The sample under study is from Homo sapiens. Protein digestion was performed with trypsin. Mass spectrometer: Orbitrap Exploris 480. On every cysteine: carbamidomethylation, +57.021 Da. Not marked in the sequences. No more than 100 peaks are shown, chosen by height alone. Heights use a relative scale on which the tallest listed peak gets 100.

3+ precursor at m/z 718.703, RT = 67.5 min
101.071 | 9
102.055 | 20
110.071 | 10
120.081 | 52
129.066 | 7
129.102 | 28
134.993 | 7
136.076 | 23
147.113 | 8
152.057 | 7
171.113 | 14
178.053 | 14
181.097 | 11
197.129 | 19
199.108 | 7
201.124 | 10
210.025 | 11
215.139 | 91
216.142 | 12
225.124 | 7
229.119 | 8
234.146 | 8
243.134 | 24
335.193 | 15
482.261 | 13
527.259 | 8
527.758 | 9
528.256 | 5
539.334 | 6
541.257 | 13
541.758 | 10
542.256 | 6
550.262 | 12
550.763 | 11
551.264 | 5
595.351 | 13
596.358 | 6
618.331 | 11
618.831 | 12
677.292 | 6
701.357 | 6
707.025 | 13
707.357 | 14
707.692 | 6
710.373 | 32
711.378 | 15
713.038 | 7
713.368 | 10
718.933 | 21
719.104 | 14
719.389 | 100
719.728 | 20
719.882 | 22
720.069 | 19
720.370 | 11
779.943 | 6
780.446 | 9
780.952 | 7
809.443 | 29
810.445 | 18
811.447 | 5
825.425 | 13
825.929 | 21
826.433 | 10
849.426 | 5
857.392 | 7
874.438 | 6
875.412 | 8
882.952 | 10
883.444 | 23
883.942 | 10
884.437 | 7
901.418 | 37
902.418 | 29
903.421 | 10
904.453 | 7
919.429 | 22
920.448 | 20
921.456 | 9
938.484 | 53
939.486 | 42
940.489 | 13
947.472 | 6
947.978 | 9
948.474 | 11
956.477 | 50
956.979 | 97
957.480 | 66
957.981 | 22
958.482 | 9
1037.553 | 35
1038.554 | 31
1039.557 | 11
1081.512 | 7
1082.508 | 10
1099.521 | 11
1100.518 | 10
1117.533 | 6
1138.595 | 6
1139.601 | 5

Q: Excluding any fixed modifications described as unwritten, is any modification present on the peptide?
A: The answer is no.

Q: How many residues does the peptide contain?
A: 19 residues in total.

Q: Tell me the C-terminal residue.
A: It is lysine (K).

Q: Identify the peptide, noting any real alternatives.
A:
1. EIFDSRGNPTVEVDLFTSK - 99%

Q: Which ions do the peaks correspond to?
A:
  147.113 y(1)
  234.146 y(2)
  335.193 y(3)
  482.261 y(4)
  595.351 y(5)
  710.373 y(6)
  809.443 y(7)
  938.484 y(8)
  1037.553 y(9)
  1138.595 y(10)
  618.331 y(11)++
  825.425 y(15)++
  956.477 y(17)++
  243.134 b(2)
  919.429 b(8)
  1117.533 b(10)
  129.102 y(1)-H2O
  947.472 y(17)-H2O++
  225.124 b(2)-H2O
  901.418 b(8)-H2O
  1099.521 b(10)-H2O
  550.262 b(10)-H2O++
  102.055 a(1)
  215.139 a(2)
  171.113 internal-PT-CO
  181.097 internal-PT-H2O
  199.108 internal-PT
  201.124 internal-TV
  229.119 internal-VE
  120.081 Imm-F
  216.142 a(2) M+1
  550.763 b(10)-H2O++ M+1
  551.264 b(10)-H2O++ M+2
  596.358 y(5) M+1
  618.831 y(11)++ M+1
  711.378 y(6) M+1
  810.445 y(7) M+1
  811.447 y(7) M+2
  825.929 y(15)++ M+1
  826.433 y(15)++ M+2
  902.418 b(8)-H2O M+1
  903.421 b(8)-H2O M+2
  939.486 y(8) M+1
  940.489 y(8) M+2
  947.978 y(17)-H2O++ M+1
  948.474 y(17)-H2O++ M+2
  956.979 y(17)++ M+1
  957.480 y(17)++ M+2
  957.981 y(17)++ M+3
  1038.554 y(9) M+1
  1039.557 y(9) M+2
  1100.518 b(10)-H2O M+1
  1139.601 y(10) M+1

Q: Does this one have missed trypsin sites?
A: The number of missed sites is 1: after R6.

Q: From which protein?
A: Alpha-enolase (ENO1, P06733), residues 10 to 28.